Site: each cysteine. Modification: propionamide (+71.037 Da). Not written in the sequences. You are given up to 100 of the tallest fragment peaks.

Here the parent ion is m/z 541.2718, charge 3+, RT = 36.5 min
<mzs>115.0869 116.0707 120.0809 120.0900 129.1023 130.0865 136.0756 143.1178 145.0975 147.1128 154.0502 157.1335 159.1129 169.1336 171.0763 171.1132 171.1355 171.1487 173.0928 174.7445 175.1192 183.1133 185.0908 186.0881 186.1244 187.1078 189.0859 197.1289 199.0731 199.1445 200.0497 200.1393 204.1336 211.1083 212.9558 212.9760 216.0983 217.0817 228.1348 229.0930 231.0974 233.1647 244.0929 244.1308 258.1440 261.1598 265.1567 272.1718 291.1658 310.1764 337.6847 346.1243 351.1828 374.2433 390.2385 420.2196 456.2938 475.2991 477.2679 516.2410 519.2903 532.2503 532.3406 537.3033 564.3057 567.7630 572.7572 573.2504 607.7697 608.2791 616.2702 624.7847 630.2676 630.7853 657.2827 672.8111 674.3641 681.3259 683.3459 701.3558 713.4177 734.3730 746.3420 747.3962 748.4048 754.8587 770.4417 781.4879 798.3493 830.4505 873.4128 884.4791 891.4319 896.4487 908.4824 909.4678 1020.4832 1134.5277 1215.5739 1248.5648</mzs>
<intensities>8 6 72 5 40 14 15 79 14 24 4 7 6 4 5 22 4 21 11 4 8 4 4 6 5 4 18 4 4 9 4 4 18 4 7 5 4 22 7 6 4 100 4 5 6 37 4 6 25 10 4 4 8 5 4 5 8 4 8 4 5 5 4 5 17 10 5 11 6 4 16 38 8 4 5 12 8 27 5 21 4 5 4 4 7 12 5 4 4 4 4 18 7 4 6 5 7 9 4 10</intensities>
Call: IFINNEW[Trp->Kynurenin]HSSVSGK (confidence 90%)
Mods: oxidation to kynurenine on W7
Precursor error: +2.4 ppm
Explained intensity: 54%
Protein: Aldehyde dehydrogenase 1A1 (ALDH1A1, P48644)
Position in protein: 23-36
Stretches of unproven order: none
Assigned peaks:
  233.1647 a2
  120.0809 immonium F
  129.1023 y1-18
  624.7847 y11^2
  261.1598 b2
  681.3259 y12^2
  291.1658 y3
  147.1128 y1
  701.3558 y7
  204.1336 y2
  564.3057 y6
  616.2702 y11-17^2
  130.0865 y1-17
  754.8587 y13^2
  672.8111 y12-17^2
  1248.5648 y11
  567.7630 y10^2
  1134.5277 y10
  477.2679 y5
  351.1828 y7^2
  228.1348 internal IN
  1020.4832 y9
  891.4319 y8
  229.0930 internal NN
  683.3459 y7-18
  374.2433 b3
  186.1244 y2-18
  244.1308 internal VSG
  746.3420 y13-17^2
  187.1078 y2-17
  244.0929 internal NE
  200.1393 internal IN-28
  390.2385 y4
  608.2791 b10-17^2
  873.4128 y8-18
  216.0983 internal NE-28

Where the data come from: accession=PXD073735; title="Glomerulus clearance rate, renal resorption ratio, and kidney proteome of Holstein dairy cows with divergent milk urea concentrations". The specimen is from Bos taurus. Experimental condition: strain: German Holstein; material: kidney cortex and medulla; medium: total mixed ration, 15% crude protein. The sample was digested using trypsin. Spectra from Q Exactive HF.